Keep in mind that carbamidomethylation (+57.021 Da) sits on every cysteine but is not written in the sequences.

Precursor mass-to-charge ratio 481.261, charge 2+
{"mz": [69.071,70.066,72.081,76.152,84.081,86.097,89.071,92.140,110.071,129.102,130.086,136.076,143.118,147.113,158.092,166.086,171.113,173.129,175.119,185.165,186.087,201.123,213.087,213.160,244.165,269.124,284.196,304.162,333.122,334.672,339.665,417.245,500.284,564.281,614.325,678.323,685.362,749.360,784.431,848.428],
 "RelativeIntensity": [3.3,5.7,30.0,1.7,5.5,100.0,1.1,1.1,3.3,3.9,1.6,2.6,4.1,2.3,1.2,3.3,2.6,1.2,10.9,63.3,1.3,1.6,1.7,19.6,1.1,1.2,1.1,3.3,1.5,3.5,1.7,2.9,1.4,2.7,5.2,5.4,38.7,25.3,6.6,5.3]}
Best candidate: IVANM[Oxidation]IER
Match confidence: very strong, 99%
Other possibilities: none found
Molecular formula: C40H72N12O13S
Monoisotopic mass: 960.5063 Da
Backbone bonds with an ion: 7 of 7
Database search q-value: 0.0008
Source protein: TldD/PmbA family protein, putative (COPRO5265_0060, B5Y6N5)
Location: 125-132
Measured neutral mass: 960.507 Da
Order taken from the database: none
Ions assigned: imm V = 72.081, imm L/I = 86.097, internal-VA-CO = 143.118, y1-NH3 = 158.092, internal-VA = 171.113, y1 = 175.119, a2 = 185.165, internal-AN = 186.087, b2 = 213.160, b3 = 284.196, y2 = 304.162, internal-ANM[Oxidation] = 333.122, y5²⁺ = 339.665, y3 = 417.245, y4-CH4SO = 500.284, y4 = 564.281, y5-CH4SO = 614.325, y5 = 678.323, y6-CH4SO = 685.362, y6 = 749.360, y7-CH4SO = 784.431, y7 = 848.428

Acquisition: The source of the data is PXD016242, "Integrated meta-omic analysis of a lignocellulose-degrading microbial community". Digestion: trypsin. Note that the data were acquired on Q Exactive with HCD fragmentation.